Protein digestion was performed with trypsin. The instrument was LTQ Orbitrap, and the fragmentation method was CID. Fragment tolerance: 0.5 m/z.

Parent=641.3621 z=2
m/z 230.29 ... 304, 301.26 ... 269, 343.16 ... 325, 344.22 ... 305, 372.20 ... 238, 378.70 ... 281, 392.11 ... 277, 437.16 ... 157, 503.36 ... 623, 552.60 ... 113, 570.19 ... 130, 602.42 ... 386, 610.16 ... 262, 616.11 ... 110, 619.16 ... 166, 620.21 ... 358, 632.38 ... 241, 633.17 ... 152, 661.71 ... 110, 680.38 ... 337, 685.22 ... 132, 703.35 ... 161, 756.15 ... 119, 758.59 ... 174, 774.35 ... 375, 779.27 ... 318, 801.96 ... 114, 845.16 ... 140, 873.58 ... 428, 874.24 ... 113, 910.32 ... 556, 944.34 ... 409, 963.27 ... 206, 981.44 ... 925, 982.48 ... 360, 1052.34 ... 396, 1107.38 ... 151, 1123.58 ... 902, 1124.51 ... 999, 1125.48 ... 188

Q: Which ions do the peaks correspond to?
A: y6 at 680.38, y7 at 779.27, y8 at 910.32, y9 at 981.44, b1 at 301.26, b2 at 372.20, b3 at 503.36, b4 at 602.42, b5 at 703.35, b6 at 774.35, b7 at 873.58, b8 at 944.34, b9 at 1107.38, y3-17 at 392.11, b5-18 at 685.22, precursor-18^2 at 632.38, y9 iso1 at 982.48

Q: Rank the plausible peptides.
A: (tmt)-AAMVTAVAYR [near certain]

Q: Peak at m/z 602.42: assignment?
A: Peak m/z 602.42 -> b4: the first 4 residues (AAMV), charge 1+.